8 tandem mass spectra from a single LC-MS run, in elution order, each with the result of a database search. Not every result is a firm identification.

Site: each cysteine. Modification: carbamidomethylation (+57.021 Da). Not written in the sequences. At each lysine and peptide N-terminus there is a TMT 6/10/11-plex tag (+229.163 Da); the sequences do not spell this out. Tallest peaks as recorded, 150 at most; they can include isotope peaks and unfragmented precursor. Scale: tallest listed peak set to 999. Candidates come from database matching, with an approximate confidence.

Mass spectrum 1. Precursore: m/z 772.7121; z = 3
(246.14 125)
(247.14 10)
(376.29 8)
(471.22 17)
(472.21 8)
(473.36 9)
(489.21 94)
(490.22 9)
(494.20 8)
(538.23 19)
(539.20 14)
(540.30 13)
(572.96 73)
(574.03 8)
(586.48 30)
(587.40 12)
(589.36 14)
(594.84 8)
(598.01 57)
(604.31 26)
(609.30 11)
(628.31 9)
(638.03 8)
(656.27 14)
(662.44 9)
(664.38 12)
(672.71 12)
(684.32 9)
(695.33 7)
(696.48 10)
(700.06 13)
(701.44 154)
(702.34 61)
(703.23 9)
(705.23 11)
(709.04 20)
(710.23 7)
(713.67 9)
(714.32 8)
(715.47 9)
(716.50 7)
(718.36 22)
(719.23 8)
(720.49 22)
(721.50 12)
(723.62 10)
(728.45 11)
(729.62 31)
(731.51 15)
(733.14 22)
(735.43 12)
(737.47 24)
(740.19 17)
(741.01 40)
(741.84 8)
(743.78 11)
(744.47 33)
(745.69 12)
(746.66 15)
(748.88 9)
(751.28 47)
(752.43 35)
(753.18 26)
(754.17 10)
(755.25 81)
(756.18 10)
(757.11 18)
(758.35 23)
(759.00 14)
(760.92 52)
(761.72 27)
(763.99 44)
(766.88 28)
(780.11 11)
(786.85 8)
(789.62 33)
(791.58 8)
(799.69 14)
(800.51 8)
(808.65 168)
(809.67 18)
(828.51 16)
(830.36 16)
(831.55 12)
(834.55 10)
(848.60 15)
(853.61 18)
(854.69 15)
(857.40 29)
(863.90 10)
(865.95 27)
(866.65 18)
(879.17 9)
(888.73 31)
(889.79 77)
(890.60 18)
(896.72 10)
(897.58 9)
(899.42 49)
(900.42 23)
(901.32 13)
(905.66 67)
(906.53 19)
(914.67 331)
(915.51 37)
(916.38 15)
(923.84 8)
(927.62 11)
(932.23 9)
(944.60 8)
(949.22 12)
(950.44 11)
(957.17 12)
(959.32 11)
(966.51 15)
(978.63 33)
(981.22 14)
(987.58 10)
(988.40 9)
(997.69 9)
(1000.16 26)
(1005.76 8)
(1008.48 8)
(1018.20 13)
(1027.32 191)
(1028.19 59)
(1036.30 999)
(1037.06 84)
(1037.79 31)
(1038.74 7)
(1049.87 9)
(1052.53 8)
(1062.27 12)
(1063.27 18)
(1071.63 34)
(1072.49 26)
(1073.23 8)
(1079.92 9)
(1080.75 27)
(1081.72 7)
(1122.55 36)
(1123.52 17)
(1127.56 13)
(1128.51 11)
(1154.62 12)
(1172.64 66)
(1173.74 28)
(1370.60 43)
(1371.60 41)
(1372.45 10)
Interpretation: unidentified

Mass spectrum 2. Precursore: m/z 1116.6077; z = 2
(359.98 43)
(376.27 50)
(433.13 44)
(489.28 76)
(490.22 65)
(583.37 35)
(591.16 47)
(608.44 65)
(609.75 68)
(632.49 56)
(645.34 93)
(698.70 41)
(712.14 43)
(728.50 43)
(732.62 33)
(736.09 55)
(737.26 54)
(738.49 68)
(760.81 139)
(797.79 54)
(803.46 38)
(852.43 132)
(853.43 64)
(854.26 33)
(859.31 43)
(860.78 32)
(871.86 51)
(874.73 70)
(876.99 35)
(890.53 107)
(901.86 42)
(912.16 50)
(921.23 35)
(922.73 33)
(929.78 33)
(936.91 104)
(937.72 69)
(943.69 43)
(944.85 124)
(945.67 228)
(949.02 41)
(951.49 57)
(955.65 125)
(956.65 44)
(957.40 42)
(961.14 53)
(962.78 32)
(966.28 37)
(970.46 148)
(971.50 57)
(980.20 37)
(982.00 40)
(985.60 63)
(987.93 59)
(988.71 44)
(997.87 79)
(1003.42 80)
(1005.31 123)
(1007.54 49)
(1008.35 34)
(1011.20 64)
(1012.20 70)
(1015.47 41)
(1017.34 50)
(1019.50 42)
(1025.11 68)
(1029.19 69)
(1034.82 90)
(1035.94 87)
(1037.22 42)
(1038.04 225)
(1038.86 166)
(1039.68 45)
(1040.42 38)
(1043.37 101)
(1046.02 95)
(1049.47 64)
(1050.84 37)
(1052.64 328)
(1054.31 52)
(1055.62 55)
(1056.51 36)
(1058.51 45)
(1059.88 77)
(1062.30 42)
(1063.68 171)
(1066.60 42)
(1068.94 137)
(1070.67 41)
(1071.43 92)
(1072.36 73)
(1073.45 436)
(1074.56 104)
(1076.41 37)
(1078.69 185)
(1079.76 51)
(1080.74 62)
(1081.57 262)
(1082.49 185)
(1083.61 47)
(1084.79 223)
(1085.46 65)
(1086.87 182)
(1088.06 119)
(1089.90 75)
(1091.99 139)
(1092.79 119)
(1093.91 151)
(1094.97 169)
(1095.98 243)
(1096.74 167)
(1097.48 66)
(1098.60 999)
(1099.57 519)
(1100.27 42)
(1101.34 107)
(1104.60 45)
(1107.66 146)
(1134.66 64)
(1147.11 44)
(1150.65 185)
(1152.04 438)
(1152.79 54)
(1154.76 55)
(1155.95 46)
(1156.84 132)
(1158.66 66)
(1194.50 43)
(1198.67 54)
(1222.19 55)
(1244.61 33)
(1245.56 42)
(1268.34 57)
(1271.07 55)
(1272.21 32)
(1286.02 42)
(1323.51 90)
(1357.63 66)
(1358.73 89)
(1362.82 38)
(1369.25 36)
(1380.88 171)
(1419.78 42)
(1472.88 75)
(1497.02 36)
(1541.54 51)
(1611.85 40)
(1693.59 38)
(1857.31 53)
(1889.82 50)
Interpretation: LHQEDNDYINASLIK picked at isotope +1 (90%)
Modifications: only the fixed ones
Backbone bonds with an ion: 8 of 14
From protein: Tyrosine-protein phosphatase non-receptor type 1 (PTPN1, P18031)
Organism: Homo sapiens
Interpreted peaks: 1081.57 (b7+), 1082.49 (b7+ isotope), 1150.65 (y8+), 1063.68 (b7-H2O+), 760.81 (y5+), 852.43 (b5+), 489.28 (y2+), 874.73 (y6+), 1357.63 (b9+), 608.44 (b3+), 853.43 (b5+ isotope), 376.27 (y1+), 1611.85 (b12-H2O+), 1362.82 (y10-NH3+), 1244.61 (b8+)

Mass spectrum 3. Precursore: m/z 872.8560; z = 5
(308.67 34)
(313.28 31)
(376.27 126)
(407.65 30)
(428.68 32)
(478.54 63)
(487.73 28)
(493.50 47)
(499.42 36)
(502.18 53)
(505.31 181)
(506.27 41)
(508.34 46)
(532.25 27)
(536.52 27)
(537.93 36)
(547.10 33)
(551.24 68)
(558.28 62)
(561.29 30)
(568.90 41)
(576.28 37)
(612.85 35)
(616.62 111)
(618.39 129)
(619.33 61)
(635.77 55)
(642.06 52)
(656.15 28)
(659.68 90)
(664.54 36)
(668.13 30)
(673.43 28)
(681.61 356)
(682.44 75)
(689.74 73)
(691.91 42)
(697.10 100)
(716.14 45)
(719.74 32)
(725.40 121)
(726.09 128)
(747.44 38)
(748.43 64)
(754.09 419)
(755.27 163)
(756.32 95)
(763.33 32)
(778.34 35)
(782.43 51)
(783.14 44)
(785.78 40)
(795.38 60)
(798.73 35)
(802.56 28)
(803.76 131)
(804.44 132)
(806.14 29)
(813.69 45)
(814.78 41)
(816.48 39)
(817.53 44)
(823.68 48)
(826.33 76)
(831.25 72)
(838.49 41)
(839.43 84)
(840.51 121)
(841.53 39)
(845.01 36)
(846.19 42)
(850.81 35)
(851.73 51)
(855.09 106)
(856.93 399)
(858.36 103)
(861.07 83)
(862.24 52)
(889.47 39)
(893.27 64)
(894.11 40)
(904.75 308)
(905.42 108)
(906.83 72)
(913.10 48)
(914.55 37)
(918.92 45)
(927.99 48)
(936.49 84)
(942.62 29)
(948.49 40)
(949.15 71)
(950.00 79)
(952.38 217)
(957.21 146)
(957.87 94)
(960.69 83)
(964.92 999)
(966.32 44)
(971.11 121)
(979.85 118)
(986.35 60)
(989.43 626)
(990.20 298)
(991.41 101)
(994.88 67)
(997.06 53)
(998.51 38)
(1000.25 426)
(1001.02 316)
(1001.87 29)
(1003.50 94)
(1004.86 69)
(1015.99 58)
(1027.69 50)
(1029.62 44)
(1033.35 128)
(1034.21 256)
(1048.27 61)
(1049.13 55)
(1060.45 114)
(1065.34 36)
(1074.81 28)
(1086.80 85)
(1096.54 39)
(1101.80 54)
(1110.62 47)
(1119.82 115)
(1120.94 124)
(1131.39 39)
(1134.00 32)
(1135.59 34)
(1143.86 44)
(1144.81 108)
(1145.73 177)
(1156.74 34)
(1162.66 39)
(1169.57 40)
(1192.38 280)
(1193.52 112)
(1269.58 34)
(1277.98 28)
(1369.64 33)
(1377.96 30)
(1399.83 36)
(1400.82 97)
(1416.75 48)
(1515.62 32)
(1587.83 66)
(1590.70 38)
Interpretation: IDPTVTM(+15.99)MQVEEKPDVTYSDVGGCKEQIEK picked at isotope +1 (80%)
Interpreted peaks: 989.43 (b13++), 1000.25 (y20+++), 754.09 (y9++), 681.61 (b10++), 904.75 (y12++), 1192.38 (y17++), 505.31 (y2+), 957.21 (y19+++), 618.39 (y3+), 1033.35 (y21+++), 376.27 (y1+), 725.40 (y8++), 1119.82 (y23+++), 1144.81 (b16++), 697.10 (y7++), 1003.50 (b7+), 861.07 (y11++), 619.33 (y3+ isotope), 838.49 (b6-H2O+), 506.27 (y2+ isotope)

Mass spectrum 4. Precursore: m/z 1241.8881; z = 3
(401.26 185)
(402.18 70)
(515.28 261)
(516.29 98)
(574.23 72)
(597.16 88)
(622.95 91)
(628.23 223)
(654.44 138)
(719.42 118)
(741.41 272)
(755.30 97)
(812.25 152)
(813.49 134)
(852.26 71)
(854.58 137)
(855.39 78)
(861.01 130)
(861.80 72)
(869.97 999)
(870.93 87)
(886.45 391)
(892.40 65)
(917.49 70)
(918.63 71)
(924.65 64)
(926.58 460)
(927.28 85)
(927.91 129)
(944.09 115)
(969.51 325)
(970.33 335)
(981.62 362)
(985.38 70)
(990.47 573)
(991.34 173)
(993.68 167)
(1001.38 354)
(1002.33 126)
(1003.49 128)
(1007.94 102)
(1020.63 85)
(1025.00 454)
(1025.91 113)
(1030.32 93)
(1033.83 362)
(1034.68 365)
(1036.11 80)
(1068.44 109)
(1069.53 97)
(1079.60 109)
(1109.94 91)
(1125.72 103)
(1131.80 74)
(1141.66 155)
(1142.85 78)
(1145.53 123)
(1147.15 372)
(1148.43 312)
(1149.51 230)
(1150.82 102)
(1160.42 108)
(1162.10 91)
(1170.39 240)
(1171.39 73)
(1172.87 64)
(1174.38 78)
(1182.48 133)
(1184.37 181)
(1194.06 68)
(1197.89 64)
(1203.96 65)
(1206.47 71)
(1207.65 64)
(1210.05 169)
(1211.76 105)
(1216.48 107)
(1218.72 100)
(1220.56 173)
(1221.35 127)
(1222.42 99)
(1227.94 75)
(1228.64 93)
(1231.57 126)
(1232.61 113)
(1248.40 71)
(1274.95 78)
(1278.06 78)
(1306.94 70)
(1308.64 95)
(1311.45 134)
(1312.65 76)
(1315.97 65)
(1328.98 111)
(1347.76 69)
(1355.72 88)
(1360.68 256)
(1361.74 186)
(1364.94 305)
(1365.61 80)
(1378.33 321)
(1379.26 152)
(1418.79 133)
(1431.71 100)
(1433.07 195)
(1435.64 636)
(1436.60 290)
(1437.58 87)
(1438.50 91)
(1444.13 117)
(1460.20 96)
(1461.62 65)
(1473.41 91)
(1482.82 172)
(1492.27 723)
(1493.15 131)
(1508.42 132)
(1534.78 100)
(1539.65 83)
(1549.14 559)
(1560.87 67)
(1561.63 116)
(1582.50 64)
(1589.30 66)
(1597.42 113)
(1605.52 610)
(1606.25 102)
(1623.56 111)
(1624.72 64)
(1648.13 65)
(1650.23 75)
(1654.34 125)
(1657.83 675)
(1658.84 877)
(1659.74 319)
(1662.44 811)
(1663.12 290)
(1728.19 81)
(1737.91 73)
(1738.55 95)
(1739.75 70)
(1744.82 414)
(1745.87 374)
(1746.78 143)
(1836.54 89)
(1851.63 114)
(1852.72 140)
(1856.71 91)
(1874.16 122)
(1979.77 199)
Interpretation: HDDSSDN(+0.98)FCEADDIQSPEAEYVDLLLNPER (95%)
Modifications: deamidation on N7
Backbone bonds with an ion: 20 of 29
From protein: ERO1-like protein alpha (ERO1A, Q96HE7)
Organism: Homo sapiens
Interpreted peaks: 869.97 (b13++), 1662.44 (b27++), 1492.27 (b24++), 1657.83 (y14+), 1435.64 (b23++), 1605.52 (b26++ or b12-H2O+), 990.47 (b15++), 1549.14 (b25++), 926.58 (b14++), 1025.00 (b16-H2O++), 1744.82 (y15+), 886.45 (b6+), 1745.87 (y15+ isotope), 1147.15 (b18++), 1033.83 (b16++), 1001.38 (b7+), 969.51 (y8+), 1378.33 (b22++), 1148.43 (b8+), 741.41 (y6+), 515.28 (y4+), 1360.68 (y11+), 1149.51 (b8+ isotope), 628.23 (y5+), 1979.77 (b15+), 1361.74 (y11+ isotope), 401.26 (y3+), 993.68 (y17++), 812.25 (b12++), 1852.72 (b14+ isotope), 854.58 (y7+), 1182.48 (b19++), 1002.33 (b7+ isotope), 1231.57 (y10+), 719.42 (b10++), 1851.63 (b14+), 1232.61 (y10+ isotope), 1328.98 (b21++), 1623.56 (b12+), 1068.44 (y9+), 1431.71 (y12+), 516.29 (y4+ isotope), 1738.55 (b13+), 1539.65 (b25-H2O++), 855.39 (y7+ isotope), 402.18 (y3+ isotope), 1739.75 (b13+ isotope), 1560.87 (y13+), 1624.72 (b12+ isotope)

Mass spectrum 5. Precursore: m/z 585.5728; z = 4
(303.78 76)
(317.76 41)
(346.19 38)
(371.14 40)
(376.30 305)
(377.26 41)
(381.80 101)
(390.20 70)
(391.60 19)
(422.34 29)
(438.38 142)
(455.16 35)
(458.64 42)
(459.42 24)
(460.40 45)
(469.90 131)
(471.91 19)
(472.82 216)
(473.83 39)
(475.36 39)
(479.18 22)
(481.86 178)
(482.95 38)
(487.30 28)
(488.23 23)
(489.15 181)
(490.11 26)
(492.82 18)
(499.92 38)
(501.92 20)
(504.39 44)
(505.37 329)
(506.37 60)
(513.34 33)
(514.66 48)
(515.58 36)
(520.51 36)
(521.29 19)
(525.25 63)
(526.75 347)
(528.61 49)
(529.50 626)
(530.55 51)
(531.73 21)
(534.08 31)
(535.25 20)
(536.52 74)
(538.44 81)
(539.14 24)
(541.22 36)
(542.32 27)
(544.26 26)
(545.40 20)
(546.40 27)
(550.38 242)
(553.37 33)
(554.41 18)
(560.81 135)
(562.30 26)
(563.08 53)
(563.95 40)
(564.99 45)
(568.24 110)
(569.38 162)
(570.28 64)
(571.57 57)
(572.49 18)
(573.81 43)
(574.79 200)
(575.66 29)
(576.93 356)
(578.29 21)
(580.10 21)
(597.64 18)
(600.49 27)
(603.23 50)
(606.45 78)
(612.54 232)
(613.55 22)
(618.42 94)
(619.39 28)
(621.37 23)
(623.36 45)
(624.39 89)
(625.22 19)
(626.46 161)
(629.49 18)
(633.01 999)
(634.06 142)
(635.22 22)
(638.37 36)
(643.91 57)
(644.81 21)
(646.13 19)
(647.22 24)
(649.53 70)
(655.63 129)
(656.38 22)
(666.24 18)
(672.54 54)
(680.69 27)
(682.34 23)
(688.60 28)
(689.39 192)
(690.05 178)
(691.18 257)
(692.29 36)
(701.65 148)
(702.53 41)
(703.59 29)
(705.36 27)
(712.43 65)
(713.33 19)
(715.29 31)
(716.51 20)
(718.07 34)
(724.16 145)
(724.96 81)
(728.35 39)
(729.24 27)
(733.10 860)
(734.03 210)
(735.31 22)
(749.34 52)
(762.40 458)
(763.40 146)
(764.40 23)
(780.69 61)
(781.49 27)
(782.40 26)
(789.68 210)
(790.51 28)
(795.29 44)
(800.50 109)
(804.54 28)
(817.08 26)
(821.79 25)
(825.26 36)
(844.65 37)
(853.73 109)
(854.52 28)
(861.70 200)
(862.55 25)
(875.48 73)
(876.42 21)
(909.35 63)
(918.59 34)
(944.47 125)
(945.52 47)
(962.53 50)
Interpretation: no confident match

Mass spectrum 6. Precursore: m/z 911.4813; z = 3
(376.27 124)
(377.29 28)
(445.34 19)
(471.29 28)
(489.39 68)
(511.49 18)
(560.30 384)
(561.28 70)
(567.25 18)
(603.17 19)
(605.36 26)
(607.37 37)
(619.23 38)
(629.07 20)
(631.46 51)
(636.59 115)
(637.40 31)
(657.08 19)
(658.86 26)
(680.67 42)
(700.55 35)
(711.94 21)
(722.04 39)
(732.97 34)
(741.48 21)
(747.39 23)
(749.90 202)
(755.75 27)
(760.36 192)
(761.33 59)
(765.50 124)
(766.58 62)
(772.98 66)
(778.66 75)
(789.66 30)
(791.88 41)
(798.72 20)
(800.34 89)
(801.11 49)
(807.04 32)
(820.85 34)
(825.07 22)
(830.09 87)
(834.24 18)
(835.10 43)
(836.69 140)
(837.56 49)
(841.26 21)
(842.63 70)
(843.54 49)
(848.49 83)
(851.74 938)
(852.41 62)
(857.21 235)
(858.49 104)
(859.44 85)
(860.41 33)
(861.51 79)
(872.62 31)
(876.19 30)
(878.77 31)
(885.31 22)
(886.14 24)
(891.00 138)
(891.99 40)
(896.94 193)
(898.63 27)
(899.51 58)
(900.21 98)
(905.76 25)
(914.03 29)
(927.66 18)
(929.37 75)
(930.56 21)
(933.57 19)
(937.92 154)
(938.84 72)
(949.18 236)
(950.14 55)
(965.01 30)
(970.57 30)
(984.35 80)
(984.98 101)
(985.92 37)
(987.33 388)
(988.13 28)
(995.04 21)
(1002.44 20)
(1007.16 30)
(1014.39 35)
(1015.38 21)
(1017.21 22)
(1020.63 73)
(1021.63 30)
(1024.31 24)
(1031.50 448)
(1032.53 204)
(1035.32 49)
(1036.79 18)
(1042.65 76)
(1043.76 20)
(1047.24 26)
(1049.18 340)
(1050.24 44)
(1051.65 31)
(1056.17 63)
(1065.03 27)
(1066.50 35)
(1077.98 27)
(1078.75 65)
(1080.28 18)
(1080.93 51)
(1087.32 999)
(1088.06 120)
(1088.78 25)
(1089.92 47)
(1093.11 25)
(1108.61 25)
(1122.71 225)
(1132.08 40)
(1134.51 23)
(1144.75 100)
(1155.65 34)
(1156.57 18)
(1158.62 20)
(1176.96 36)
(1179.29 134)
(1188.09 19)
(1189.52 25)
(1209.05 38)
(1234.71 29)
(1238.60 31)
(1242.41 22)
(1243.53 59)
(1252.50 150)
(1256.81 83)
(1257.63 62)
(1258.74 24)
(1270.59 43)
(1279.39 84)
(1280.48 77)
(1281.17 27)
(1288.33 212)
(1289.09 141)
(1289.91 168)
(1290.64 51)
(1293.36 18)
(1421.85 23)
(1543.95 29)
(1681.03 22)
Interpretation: unknown

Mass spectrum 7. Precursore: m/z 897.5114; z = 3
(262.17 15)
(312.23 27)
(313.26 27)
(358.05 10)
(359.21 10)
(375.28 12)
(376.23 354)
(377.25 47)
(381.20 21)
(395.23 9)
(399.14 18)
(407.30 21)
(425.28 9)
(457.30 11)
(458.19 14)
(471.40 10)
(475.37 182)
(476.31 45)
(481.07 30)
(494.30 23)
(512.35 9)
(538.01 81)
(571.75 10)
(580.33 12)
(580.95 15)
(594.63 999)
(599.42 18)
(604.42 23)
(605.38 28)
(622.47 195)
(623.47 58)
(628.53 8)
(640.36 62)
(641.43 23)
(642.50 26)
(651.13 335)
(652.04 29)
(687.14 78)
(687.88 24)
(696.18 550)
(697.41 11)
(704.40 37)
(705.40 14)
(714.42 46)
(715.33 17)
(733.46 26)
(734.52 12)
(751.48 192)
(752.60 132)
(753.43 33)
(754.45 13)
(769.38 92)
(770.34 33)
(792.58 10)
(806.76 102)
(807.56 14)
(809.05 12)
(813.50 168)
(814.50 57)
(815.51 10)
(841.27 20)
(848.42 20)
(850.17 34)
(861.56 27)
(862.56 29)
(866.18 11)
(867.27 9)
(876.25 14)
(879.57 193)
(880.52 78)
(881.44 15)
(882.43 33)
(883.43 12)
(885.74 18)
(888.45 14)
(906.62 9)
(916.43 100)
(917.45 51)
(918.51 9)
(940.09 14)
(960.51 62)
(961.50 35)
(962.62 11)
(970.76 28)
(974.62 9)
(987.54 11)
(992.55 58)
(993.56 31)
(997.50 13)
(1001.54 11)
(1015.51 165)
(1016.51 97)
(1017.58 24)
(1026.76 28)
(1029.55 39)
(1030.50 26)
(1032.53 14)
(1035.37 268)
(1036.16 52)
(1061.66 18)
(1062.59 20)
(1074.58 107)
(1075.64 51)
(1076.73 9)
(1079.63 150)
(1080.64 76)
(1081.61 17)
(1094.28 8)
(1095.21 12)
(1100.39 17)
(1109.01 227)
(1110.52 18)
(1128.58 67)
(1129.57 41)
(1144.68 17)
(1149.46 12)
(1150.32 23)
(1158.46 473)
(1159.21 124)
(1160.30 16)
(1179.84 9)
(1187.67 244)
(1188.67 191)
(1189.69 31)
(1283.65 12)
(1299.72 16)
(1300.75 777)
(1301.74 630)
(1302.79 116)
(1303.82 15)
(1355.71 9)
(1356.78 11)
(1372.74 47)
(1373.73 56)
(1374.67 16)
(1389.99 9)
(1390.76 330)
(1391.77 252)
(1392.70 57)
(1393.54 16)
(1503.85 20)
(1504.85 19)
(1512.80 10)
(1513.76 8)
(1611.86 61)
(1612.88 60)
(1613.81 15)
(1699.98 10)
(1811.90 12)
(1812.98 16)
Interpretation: QLQDVFNLLPDVSLQEFVK (99%)
Modifications: only the fixed ones
Backbone bonds with an ion: 13 of 18
From protein: 26S proteasome non-ATPase regulatory subunit 7 (PSMD7, P51665)
Organism: Homo sapiens
Interpreted peaks: 594.63 (b8++), 1300.75 (b9+), 1301.74 (b9+ isotope), 696.18 (y10++), 1158.46 (b18++), 376.23 (y1+), 651.13 (b9++), 1390.76 (y10+), 1035.37 (b16++), 1391.77 (y10+ isotope), 1187.67 (b8+), 1109.01 (b17++), 622.47 (y3+), 879.57 (y5+), 751.48 (y4+), 1188.67 (b8+ isotope), 475.37 (y2+), 813.50 (b5+), 1079.63 (y7+), 1074.58 (b7+), 806.76 (b12++), 538.01 (b7++), 880.52 (y5+ isotope), 1080.64 (y7+ isotope), 960.51 (b6+), 1611.86 (b12+), 1612.88 (b12+ isotope), 623.47 (y3+ isotope), 992.55 (y6+), 814.50 (b5+ isotope), 1373.73 (y10-NH3+), 1075.64 (b7+ isotope), 377.25 (y1+ isotope), 1372.74 (y10-H2O+), 714.42 (b4+), 476.31 (y2+ isotope), 850.17 (b13++), 993.56 (y6+ isotope), 862.56 (y5-NH3+), 605.38 (y3-NH3+), 970.76 (b15++), 861.56 (y5-H2O+), 733.46 (y4-H2O+), 604.42 (y3-H2O+), 715.33 (b4+ isotope), 1374.67 (y10-NH3+ isotope), 734.52 (y4-H2O+ isotope)

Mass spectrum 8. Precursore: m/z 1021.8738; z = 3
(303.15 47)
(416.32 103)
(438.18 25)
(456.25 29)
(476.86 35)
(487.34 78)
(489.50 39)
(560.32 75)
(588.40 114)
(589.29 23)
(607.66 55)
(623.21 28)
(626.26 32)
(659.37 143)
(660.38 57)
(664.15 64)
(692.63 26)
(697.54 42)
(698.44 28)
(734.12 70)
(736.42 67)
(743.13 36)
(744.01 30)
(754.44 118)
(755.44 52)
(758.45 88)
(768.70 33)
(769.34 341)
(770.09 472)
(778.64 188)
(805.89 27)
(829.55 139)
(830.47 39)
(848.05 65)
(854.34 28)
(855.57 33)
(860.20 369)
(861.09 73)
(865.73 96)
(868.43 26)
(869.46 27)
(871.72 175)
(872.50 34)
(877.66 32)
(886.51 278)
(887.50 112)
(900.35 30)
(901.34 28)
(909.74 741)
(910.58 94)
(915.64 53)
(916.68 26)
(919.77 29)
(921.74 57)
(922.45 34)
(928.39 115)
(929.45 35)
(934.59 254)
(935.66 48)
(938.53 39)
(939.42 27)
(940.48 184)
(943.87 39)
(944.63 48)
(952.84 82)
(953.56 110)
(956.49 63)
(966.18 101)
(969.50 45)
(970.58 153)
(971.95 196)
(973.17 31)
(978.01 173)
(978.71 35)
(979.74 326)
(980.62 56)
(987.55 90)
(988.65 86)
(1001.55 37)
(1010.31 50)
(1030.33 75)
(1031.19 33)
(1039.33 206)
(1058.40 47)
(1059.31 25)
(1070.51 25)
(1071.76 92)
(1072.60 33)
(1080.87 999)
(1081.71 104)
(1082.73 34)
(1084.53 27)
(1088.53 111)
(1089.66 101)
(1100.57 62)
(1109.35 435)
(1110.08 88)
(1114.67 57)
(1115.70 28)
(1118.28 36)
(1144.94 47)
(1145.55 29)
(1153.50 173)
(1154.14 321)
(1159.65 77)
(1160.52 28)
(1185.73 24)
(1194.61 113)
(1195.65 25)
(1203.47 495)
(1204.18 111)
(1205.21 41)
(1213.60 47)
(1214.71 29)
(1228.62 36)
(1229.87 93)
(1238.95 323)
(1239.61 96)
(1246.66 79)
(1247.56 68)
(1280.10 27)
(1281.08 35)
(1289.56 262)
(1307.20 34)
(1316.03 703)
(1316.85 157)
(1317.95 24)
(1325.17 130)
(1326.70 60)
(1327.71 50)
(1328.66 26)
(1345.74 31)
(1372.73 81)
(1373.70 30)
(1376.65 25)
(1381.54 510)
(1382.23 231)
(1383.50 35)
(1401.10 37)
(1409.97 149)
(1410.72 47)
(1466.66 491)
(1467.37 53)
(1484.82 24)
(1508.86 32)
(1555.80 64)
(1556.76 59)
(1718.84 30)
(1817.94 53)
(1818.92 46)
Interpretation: SGDAPLTVNELGTAYVSATTGAVATALGLN (99%)
Modifications: only the fixed ones
Backbone bonds with an ion: 23 of 29
From protein: Sideroflexin-1 (SFXN1, Q9H9B4)
Organism: Homo sapiens
Interpreted peaks: 1080.87 (b20-H2O++), 909.74 (b16++), 1316.03 (b26-H2O++), 1381.54 (b27++), 1203.47 (b23++), 1466.66 (b29++), 1109.35 (b21-H2O++), 860.20 (b15++), 979.74 (b18-H2O++), 1238.95 (b24++), 886.51 (y10+), 1289.56 (b25++), 1039.33 (b19++), 778.64 (b14++), 871.72 (b7+), 1153.50 (b22++), 970.58 (b8+), 1409.97 (b28++), 659.37 (y7+), 829.55 (y9+), 1325.17 (b26++), 588.40 (y6+), 887.50 (y10+ isotope), 1088.53 (y12+), 416.32 (y4+), 1229.87 (b24-H2O++), 987.55 (y11+), 758.45 (y8+), 952.84 (b17++), 1246.66 (y14+), 487.34 (y5+), 1159.65 (y13+), 560.32 (b4+), 1247.56 (y14+ isotope), 1555.80 (b14+), 1326.70 (b11+), 1556.76 (b14+ isotope), 660.38 (y7+ isotope), 1817.94 (b16+), 1327.71 (b11+ isotope), 1213.60 (b10+), 303.15 (y3+), 1818.92 (b16+ isotope), 969.50 (y11-H2O+), 830.47 (y9+ isotope), 1228.62 (y14-H2O+), 1508.86 (y16+), 1345.74 (y15+), 1718.84 (b15+), 1214.71 (b10+ isotope), 1160.52 (y13+ isotope), 1084.53 (b9+), 1484.82 (b13+), 589.29 (y6+ isotope)

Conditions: Sampled organism(s): Homo sapiens. Recorded for this sample: fraction: 5. The digestion used trypsin. For these measurements the instrument was Orbitrap Fusion Lumos and fragmentation was done by CID. Fragment masses are of low resolution, good to about 0.5 m/z.